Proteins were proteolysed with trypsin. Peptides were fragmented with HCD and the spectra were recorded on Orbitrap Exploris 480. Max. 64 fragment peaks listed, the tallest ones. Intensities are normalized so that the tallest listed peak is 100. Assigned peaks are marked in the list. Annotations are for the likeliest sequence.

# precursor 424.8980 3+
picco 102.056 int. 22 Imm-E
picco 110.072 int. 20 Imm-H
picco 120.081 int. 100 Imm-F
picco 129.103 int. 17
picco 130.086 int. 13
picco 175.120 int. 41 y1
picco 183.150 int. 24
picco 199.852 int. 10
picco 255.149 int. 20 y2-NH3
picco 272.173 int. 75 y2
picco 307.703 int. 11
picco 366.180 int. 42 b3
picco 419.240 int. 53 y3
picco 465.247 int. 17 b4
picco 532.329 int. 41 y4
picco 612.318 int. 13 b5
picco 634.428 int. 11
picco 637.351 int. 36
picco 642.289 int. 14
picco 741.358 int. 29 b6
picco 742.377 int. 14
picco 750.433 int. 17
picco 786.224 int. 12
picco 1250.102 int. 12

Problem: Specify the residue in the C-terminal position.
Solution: Arginine, written R.

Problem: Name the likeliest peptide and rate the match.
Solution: VEHVFELFPR
Reliability: 99%
Runners-up: none in contention

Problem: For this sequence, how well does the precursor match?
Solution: Since the calculated m/z is 424.8960, the error works out to +4.6 ppm.